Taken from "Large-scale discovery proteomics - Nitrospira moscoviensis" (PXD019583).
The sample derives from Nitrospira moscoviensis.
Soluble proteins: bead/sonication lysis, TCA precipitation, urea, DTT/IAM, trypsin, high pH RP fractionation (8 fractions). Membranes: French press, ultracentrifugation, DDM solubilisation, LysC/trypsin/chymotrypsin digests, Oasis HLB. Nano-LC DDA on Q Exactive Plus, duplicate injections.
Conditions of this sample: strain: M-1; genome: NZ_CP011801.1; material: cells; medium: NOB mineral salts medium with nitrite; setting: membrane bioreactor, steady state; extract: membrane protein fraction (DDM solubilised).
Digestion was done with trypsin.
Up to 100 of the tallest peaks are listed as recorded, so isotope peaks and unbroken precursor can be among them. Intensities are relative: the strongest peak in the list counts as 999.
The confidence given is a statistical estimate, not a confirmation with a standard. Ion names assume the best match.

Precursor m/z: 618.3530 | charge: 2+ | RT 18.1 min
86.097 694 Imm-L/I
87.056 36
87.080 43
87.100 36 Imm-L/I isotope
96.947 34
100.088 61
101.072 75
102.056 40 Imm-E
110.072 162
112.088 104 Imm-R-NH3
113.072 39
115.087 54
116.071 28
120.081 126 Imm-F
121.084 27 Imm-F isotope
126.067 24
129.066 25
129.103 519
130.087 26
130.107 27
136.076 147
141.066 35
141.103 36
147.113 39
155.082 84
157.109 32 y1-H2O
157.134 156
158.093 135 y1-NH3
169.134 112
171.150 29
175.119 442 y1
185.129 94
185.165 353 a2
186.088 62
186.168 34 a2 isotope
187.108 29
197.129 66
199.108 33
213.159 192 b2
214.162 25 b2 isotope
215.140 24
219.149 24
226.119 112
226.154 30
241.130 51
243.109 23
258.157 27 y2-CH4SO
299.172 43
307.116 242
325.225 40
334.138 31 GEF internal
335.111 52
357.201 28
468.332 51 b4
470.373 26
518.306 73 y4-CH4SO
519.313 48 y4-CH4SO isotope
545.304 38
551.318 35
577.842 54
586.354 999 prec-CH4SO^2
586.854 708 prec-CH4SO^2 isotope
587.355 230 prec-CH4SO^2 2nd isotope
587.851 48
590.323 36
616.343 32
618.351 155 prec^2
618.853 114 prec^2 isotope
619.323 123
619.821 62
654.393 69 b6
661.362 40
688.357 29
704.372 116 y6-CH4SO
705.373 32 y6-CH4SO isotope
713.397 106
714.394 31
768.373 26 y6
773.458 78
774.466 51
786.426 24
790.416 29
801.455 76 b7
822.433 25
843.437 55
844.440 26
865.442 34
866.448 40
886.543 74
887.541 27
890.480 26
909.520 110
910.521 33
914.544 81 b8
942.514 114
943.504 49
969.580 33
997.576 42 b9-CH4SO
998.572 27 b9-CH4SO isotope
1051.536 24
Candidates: {"LVVRGEFLM[Oxidation]R": "99%"}
Modified residues: oxidation on M9; Monoisotopic mass: 1234.6856 Da; Matched intensity: 55%; Bond coverage: 6 of 9; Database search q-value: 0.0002; Species: Nitrospira moscoviensis; Observed mass: 1234.691 Da; Order taken from the database: L1-V2, V3-R4, G5-E6